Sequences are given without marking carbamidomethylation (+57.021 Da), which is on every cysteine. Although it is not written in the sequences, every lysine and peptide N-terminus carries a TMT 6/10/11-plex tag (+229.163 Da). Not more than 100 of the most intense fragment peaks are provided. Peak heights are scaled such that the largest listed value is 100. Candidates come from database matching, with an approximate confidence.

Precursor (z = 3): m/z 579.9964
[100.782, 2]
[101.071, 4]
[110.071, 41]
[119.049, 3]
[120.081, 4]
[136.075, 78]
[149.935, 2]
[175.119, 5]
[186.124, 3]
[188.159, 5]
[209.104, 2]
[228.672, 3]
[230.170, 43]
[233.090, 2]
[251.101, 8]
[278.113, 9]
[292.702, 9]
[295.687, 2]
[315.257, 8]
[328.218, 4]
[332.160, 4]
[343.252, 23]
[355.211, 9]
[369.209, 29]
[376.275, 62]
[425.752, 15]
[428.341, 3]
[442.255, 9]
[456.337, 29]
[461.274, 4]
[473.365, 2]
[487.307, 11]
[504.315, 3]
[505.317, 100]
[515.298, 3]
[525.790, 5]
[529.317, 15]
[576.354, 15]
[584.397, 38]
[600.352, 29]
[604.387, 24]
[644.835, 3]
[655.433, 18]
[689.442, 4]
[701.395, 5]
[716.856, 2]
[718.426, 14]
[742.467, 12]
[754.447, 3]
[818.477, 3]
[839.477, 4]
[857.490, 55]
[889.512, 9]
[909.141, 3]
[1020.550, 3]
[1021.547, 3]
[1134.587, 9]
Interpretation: LLQASDYNVEK
ID confidence: very strong
Elemental formula: C72[13C]8H130N16[15N]2O24 | Calculated monoisotopic mass: 1736.9714 Da | Matched intensity: 68% | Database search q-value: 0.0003 | Order not shown by the fragments: none
Ions assigned: imm Q (101.071); imm Y (136.075); intact tag (230.170); internal YN (278.113); a1 (315.257); b1 (343.252); y1 (376.275); a2 (428.341); b2 (456.337); y2-H2O (487.307); y2 (505.317); b3 (584.397); y3 (604.387); b4 (655.433); y4-NH3 (701.395); y4 (718.426); b5 (742.467); b6-H2O (839.477); b6 (857.490); b7 (1020.550); b7 13C (1021.547); b8 (1134.587)
Looks chimeric with: AIDAHLAELAEK, charge 3, m/z 580.34; its peaks: b3 (529.317); y3 (576.354); b4 (600.352); y4 (689.442); y5 (818.477); y6 (889.512)

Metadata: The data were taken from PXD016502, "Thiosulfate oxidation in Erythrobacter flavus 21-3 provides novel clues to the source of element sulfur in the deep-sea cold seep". The sample originates from Qipengyuania flava. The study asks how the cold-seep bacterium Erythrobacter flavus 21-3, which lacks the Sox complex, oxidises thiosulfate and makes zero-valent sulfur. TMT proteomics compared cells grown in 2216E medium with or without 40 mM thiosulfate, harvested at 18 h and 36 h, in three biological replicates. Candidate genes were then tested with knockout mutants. Sample conditions: strain: 21-3; genome: CP032228; material: cells; genotype: wild type; medium: 2216E marine broth in artificial seawater. The digest was prepared with trypsin. The instrument was Q Exactive Plus, and the fragmentation method was HCD.